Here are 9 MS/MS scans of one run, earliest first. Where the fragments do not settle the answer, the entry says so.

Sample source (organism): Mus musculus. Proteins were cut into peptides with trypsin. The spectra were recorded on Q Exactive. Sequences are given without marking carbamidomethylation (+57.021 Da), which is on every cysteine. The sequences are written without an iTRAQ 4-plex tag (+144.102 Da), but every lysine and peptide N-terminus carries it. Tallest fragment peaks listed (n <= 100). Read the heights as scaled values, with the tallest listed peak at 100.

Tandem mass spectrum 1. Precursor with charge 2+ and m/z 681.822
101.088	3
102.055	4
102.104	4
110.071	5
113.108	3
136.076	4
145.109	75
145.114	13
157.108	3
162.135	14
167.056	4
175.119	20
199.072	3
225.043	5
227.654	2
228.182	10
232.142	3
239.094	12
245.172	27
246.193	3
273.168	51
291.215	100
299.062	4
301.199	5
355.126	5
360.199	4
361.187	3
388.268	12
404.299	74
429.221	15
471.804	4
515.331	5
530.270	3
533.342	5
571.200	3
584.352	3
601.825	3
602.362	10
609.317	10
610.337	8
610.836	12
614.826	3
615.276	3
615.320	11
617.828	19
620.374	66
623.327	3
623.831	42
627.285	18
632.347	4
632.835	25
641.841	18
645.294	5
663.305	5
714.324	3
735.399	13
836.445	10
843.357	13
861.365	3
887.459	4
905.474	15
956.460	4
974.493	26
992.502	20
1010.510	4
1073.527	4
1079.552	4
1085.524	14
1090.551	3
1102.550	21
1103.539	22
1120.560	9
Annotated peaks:
* 291.215 = y1 +K
* 404.299 = y2 +L
* 533.342 = y3 +E
* 620.374 = y4 +S
* 735.399 = y5 +D
* 836.445 = y6 +T
* 273.168 = b1 +Q
* 360.199 = b2 +S
* 515.331 = y3-H2O
* 602.362 = y4-H2O
* 905.474 = y7-H3PO4
* 992.502 = y8-H3PO4
* 429.221 = b3-H3PO4
* 530.270 = b4-H3PO4
* 645.294 = b5-H3PO4
* 861.365 = b7-H3PO4
* 245.172 = a1
* 632.835 = parent-H3PO4++
* 102.055 = imm. E
* 145.109 = whole tag
Call: QSS(+79.97)TDSELK (confidence 98%)
Molecular formula: C47[13C]6H92N13[15N]2O24P
Intensity explained: 55%

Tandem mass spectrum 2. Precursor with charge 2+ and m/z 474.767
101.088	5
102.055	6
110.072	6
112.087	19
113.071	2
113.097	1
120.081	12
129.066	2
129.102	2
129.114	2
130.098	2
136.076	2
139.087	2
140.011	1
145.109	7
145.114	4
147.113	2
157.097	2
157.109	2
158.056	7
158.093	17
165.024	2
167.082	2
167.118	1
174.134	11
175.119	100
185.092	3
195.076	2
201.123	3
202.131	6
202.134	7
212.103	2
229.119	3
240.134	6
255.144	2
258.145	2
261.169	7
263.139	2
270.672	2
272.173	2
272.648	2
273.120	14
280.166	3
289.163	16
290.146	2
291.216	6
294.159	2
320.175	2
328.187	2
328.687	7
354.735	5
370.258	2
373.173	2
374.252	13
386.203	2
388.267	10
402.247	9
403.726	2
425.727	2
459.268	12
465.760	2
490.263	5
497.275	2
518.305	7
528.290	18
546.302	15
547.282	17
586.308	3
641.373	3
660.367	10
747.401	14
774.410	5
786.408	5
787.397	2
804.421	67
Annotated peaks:
* 175.119 = y1 +R
* 290.146 = y2 +D
* 490.263 = y4 +SL
* 547.282 = y5 +G
* 660.367 = y6 +L
* 747.401 = y7 +S
* 202.131 = b1 +G
* 289.163 = b2 +S
* 402.247 = b3 +L
* 459.268 = b4 +G
* 546.302 = b5 +S
* 774.410 = b7 +LD
* 157.109 = y1-H2O
* 158.093 = y1-NH3
* 273.120 = y2-NH3
* 386.203 = y3-NH3
* 528.290 = b5-H2O
* 641.373 = b6-H2O
* 174.134 = a1
* 261.169 = a2
* 374.252 = a3
* 518.305 = a5
* 465.760 = parent-H2O++
* 201.123 = int(SL)
* 229.119 = int(LD)
* 240.134 = int(SLG-H2O)
* 258.145 = int(SLG)
* 373.173 = int(GSLD)
* 112.087 = imm. R-NH3
* 129.114 = imm. R
* 145.109 = whole tag
Call: GSLGSLDR (confidence 99%)
Molecular formula: C36[13C]3H69N12[15N]O14
Intensity explained: 63%

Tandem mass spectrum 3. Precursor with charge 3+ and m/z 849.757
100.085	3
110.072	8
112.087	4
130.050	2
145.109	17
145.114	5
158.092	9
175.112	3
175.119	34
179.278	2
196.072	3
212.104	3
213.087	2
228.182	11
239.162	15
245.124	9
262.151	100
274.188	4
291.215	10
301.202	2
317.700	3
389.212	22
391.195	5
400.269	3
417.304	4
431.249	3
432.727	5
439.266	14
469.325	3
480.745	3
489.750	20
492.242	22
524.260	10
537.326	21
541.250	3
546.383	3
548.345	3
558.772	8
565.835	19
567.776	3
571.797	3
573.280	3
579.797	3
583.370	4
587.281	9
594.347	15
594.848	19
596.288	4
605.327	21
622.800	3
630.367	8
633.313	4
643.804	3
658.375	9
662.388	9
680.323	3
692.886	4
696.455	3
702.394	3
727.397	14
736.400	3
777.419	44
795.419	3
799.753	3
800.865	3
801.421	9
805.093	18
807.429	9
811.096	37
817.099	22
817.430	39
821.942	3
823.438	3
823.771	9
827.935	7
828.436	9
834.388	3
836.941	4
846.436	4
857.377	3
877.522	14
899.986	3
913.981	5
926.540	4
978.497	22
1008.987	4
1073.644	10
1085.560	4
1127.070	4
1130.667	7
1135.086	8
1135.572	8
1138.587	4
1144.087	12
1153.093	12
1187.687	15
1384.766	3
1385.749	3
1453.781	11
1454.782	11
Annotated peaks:
* 175.119 = y1 +R
* 262.151 = y2 +S
* 391.195 = y3 +E
* 492.242 = y4 +T
* 605.327 = y5 +I
* 877.522 = y6 +K
* 439.266 = y6++
* 1073.644 = y8 +PV
* 537.326 = y8++
* 1130.667 = y9 +G
* 565.835 = y9++
* 1187.687 = y10 +G
* 594.347 = y10++
* 658.375 = y12++ +GA
* 417.304 = b1 +K
* 548.345 = b2 +M
* 662.388 = b3 +N
* 777.419 = b4 +D
* 389.212 = b4++
* 432.727 = b5++ +S
* 978.497 = b6 +N
* 489.750 = b6++
* 158.092 = y1-NH3
* 245.124 = y2-NH3
* 1384.766 = y13-H3PO4
* 692.886 = y13-H3PO4++
* 736.400 = y14-H3PO4++
* 836.941 = y16-H3PO4++
* 846.436 = b5-H2O
* 480.745 = b6-H2O++
* 524.260 = b7-H2O++
* 567.776 = b8-H3PO4++
* 596.288 = b9-H3PO4++
* 817.099 = parent-H3PO4+++
* 212.104 = int(GGP)
* 469.325 = int(PVK)
* 112.087 = imm. R-NH3
* 145.109 = whole tag
* 594.848 = y10++ iso1
* 817.430 = parent-H3PO4+++ iso1
Call: KMNDSNSS(+79.97)GAGGPVKITESR (confidence 50%) / KMNDSNS(+79.97)SGAGGPVKITESR (confidence 50%)

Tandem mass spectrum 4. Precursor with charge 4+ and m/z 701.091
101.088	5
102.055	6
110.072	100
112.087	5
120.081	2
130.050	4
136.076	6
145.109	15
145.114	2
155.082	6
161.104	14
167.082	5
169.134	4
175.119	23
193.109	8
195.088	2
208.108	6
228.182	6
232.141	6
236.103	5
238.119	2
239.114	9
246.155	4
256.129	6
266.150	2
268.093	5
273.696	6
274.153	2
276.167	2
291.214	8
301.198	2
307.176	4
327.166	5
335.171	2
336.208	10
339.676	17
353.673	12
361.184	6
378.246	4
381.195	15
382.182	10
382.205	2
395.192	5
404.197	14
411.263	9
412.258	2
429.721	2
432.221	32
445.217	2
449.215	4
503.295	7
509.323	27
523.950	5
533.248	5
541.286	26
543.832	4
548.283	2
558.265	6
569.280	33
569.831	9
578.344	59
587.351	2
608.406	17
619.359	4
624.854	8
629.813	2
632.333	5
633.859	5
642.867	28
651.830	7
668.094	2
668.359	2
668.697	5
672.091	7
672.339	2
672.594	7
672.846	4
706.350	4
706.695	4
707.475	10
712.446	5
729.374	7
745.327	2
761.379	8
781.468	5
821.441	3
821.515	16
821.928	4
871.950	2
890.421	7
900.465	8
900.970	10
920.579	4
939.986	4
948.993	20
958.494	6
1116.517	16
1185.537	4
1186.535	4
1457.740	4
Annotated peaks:
* 175.119 = y1 +R
* 276.167 = y2 +T
* 503.295 = y4 +LN
* 632.333 = y5 +E
* 761.379 = y6 +E
* 381.195 = y6++
* 890.421 = y7 +E
* 1116.517 = y9 +PE
* 232.141 = b1 +S
* 361.184 = b2 +E
* 432.221 = b3 +A
* 569.280 = b4 +H
* 353.673 = b5++ +H
* 404.197 = b6++ +T
* 1185.537 = y10-H3PO4
* 1457.740 = y11-H3PO4
* 729.374 = y11-H3PO4++
* 871.950 = y14-H3PO4++
* 900.465 = y15-H3PO4++
* 948.993 = y16-H3PO4++
* 395.192 = b6-H2O++
* 541.286 = a4
* 238.119 = int(TPG-H2O)
* 256.129 = int(TPG)
* 327.166 = int(PGTA)
* 712.446 = int(PGTALK)
* 102.055 = imm. E
* 110.072 = imm. H
* 112.087 = imm. R-NH3
* 145.109 = whole tag
* 900.970 = y15-H3PO4++ iso1
* 1186.535 = y10-H3PO4 iso1
Call: SEAHHTPGTALKS(+79.97)PEEEELNTR (confidence 99%)
Molecular formula: C109[13C]6H186N33[15N]2O44P
Intensity explained: 47%

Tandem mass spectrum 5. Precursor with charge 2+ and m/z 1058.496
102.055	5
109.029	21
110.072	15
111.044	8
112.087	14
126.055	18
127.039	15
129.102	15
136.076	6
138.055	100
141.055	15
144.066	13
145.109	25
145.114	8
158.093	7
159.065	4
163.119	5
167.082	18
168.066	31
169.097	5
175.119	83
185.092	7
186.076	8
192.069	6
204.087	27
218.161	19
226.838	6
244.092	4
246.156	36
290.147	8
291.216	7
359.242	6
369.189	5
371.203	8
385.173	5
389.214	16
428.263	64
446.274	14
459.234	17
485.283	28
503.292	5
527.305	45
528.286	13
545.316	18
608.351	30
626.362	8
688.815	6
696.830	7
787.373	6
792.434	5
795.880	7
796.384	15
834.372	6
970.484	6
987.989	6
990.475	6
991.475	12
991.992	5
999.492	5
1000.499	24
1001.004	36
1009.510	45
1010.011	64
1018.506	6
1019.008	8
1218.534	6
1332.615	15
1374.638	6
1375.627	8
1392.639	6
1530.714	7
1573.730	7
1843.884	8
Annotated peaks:
* 175.119 = y1 +R
* 290.147 = y2 +D
* 545.316 = y4 +VR
* 1392.639 = y12
* 696.830 = y12++
* 795.880 = y14++ +PT
* 246.156 = b1 +T
* 359.242 = b2 +L
* 158.093 = y1-NH3
* 527.305 = y4-H2O
* 528.286 = y4-NH3
* 990.475 = y8-H2O
* 1374.638 = y12-H2O
* 1375.627 = y12-NH3
* 1573.730 = y14-NH3
* 787.373 = y14-NH3++
* 428.263 = b3-H3PO4
* 626.362 = b5-H3PO4
* 1843.884 = b16-H3PO4
* 218.161 = a1
* 1009.510 = parent-H3PO4++
* 371.203 = int(DVR)
* 385.173 = int(PSAE)
* 102.055 = imm. E
* 112.087 = imm. R-NH3
* 136.076 = imm. Y
* 145.109 = whole tag
* 1010.011 = parent-H3PO4++ iso1
Call: TLS(+79.97)PTPSAEGYQDVRDR (confidence 75%) / TLSPT(+79.97)PSAEGYQDVRDR (confidence 15%)

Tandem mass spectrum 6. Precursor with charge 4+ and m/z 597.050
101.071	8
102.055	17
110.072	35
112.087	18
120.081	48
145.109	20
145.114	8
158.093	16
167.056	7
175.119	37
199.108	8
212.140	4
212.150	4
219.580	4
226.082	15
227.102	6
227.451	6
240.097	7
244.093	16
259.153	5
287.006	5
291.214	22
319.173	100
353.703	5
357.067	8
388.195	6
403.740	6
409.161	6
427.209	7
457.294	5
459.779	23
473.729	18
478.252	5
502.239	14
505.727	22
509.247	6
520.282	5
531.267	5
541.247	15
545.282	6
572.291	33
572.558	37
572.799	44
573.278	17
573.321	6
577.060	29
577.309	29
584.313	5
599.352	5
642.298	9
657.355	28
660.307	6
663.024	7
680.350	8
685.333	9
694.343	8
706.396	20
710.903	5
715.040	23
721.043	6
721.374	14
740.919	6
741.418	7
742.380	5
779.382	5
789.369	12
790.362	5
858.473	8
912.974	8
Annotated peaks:
* 175.119 = y1 +R
* 319.173 = y3 +GS
* 706.396 = y5 +KD
* 353.703 = y5++
* 459.779 = y7++ +LV
* 259.153 = b1 +N
* 388.195 = b2 +E
* 502.239 = b3 +N
* 573.278 = b4 +A
* 660.307 = b5 +S
* 158.093 = y1-NH3
* 740.919 = y12-H3PO4++
* 642.298 = b5-H2O
* 789.369 = b6-H2O
* 572.291 = b9-H3PO4++
* 685.333 = b11-H3PO4++
* 545.282 = a4
* 572.558 = parent-H3PO4++++
* 199.108 = int(PE-CO)
* 226.082 = int(EN-H2O)
* 227.102 = int(PE)
* 244.093 = int(EN)
* 102.055 = imm. E
* 112.087 = imm. R-NH3
* 120.081 = imm. F
* 145.109 = whole tag
* 741.418 = y12-H3PO4++ iso1
Call: NENASFPRT(+79.97)PELVKDGSR (confidence 98%)
Molecular formula: C93[13C]6H162N29[15N]2O35P
Intensity explained: 52%

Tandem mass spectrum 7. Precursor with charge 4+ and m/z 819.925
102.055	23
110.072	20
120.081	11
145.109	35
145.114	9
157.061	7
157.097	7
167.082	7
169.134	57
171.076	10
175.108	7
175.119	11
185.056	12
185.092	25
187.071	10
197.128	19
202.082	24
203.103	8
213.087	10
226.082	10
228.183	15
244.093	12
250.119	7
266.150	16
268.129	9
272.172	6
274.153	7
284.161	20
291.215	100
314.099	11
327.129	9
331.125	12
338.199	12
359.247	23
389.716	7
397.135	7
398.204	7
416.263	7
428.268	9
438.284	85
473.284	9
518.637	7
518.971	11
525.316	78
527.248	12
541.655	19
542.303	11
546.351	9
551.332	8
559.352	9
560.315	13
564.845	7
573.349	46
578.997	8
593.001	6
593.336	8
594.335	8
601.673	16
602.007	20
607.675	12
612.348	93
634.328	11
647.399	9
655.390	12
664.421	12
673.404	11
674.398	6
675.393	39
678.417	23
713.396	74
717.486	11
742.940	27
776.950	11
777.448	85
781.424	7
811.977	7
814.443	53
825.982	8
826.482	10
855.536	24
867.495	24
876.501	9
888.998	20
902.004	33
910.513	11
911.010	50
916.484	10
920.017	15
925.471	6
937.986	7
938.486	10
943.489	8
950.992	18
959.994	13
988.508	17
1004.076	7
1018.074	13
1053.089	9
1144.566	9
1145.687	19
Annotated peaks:
* 291.215 = y1 +K
* 438.284 = y2 +F
* 525.316 = y3 +S
* 612.348 = y4 +S
* 713.396 = y5 +T
* 814.443 = y6 +T
* 943.489 = y7 +E
* 1144.566 = y9 +SN
* 274.153 = b1 +E
* 546.351 = b2 +K
* 675.393 = b3 +E
* 338.199 = b3++
* 1145.687 = b6 +PTK
* 573.349 = b6++
* 678.417 = b8++ +PL
* 742.940 = b9++ +E
* 594.335 = y4-H2O
* 777.448 = b10-H3PO4++
* 825.982 = b11-H3PO4++
* 876.501 = b12-H3PO4++
* 916.484 = b12-H2O++
* 920.017 = b13-H3PO4++
* 959.994 = b13-H2O++
* 1018.074 = b15-H3PO4++
* 647.399 = a3
* 157.097 = int(SP-CO)
* 167.082 = int(SP-H2O)
* 169.134 = int(PV-CO)
* 175.108 = int(TT-CO)
* 185.092 = int(SP)
* 197.128 = int(PV)
* 202.082 = int(SN)
* 203.103 = int(TT)
* 226.082 = int(NE-H2O)
* 244.093 = int(NE)
* 266.150 = int(SPV-H2O)
* 284.161 = int(SPV)
* 331.125 = int(SNE)
* 398.204 = int(PVSN)
* 527.248 = int(PVSNE)
* 102.055 = imm. E
* 120.081 = imm. F
* 145.109 = whole tag
* 826.482 = b11-H3PO4++ iso1
Call: EKEPTKPLES(+79.97)PTSPVSNETTSSFK (confidence 98%)
Molecular formula: C129[13C]12H231N32[15N]4O50P
Intensity explained: 63%

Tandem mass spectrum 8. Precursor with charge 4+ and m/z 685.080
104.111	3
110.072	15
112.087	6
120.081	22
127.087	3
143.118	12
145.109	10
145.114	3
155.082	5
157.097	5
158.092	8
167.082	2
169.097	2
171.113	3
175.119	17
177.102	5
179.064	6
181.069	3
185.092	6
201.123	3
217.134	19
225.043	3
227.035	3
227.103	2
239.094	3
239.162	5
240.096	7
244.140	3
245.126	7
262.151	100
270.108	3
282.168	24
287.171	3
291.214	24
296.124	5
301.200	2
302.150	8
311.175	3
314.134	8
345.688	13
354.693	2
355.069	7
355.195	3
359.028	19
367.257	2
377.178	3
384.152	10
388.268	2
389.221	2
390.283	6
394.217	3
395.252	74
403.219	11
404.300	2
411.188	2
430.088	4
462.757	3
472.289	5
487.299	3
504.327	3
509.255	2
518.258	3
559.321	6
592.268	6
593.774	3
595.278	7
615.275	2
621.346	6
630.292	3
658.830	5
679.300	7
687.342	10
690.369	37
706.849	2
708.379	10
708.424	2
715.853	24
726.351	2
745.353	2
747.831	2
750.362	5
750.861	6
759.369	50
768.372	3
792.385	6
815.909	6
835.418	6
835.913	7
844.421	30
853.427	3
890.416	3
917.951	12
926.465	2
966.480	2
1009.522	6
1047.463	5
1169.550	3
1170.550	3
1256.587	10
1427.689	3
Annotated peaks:
* 175.119 = y1 +R
* 262.151 = y2 +S
* 377.178 = y3 +D
* 592.268 = y5 +SQ
* 679.300 = y6 +S
* 792.385 = y7 +L
* 282.168 = b1 +H
* 395.252 = b2 +I
* 621.346 = b4 +PE
* 311.175 = b4++
* 708.379 = b5 +S
* 354.693 = b5++
* 403.219 = b6++ +P
* 1009.522 = b8 +FG
* 158.092 = y1-NH3
* 244.140 = y2-H2O
* 245.126 = y2-NH3
* 1047.463 = y10-H3PO4
* 658.830 = y12-H3PO4++
* 687.342 = y13-H3PO4++
* 715.853 = y14-H3PO4++
* 759.369 = y15-H3PO4++
* 815.909 = y16-H3PO4++
* 844.421 = y17-H3PO4++
* 917.951 = y18-H3PO4++
* 966.480 = y19-H3PO4++
* 690.369 = b5-H2O
* 345.688 = b5-H2O++
* 394.217 = b6-H2O++
* 367.257 = a2
* 143.118 = int(GL-CO)
* 157.097 = int(SP-CO)
* 167.082 = int(SP-H2O)
* 171.113 = int(GL)
* 185.092 = int(SP)
* 201.123 = int(LS)
* 227.103 = int(PE)
* 296.124 = int(PES-H2O)
* 302.150 = int(PFG)
* 314.134 = int(PES)
* 411.188 = int(PESP)
* 615.275 = int(PESPFG)
* 110.072 = imm. H
* 112.087 = imm. R-NH3
* 120.081 = imm. F
* 145.109 = whole tag
Call: HIPESPFGLSGGLREGS(+79.97)LSSQDSR (confidence 99%)
Molecular formula: C110[13C]3H182N34[15N]O42P
Intensity explained: 70%

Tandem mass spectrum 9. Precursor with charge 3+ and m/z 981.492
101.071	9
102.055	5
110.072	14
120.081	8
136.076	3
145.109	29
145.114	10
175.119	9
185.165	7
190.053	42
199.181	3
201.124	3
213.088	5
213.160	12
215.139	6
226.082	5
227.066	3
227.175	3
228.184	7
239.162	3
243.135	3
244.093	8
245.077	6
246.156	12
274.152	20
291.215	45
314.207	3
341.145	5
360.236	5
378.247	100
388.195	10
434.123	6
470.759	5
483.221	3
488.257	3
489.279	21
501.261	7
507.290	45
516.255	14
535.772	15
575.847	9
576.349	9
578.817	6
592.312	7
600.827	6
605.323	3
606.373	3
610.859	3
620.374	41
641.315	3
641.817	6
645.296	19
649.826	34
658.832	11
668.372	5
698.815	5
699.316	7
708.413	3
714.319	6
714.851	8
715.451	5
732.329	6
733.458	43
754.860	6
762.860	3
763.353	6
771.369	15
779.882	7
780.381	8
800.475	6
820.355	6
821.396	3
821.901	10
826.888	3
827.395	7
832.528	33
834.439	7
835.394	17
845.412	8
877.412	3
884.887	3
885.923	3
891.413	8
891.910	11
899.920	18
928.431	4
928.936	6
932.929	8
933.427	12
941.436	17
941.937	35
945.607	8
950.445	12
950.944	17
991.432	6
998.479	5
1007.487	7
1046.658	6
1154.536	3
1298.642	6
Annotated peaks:
* 291.215 = y1 +K
* 378.247 = y2 +S
* 507.290 = y3 +E
* 620.374 = y4 +L
* 733.458 = y5 +L
* 832.528 = y6 +V
* 945.607 = y7 +I
* 1046.658 = y8 +T
* 274.152 = b1 +E
* 388.195 = b2 +N
* 516.255 = b3 +Q
* 645.296 = b4 +E
* 732.329 = b5 +S
* 845.412 = b6 +L
* 501.261 = b7++ +R
* 698.815 = b10++ +S(+79.97)LD
* 820.355 = b12++ +EN
* 360.236 = y2-H2O
* 489.279 = y3-H2O
* 715.451 = y5-H2O
* 714.319 = b5-H2O
* 827.395 = b6-H2O
* 535.772 = b8-H3PO4++
* 592.312 = b9-H3PO4++
* 1298.642 = b10-H3PO4
* 649.826 = b10-H3PO4++
* 771.369 = b12-H3PO4++
* 835.394 = b13-H3PO4++
* 899.920 = b14-H3PO4++
* 950.445 = b15-H3PO4++
* 246.156 = a1
* 488.257 = a3
* 185.165 = int(IV-CO)
* 199.181 = int(LL-CO)
* 201.124 = int(SL)
* 213.160 = int(IV)
* 215.139 = int(TI)
* 226.082 = int(EN-H2O)
* 227.066 = int(DE-H2O)
* 227.175 = int(LL)
* 243.135 = int(LE)
* 244.093 = int(EN)
* 245.077 = int(DE)
* 314.207 = int(TIV)
* 101.071 = imm. Q
* 102.055 = imm. E
* 145.109 = whole tag
* 699.316 = b10++ iso1
* 950.944 = b15-H3PO4++ iso1
Call: ENQESLRS(+79.97)LDENQETIVLLESK (confidence 99%)
Molecular formula: C115[13C]6H205N32[15N]2O48P
Intensity explained: 65%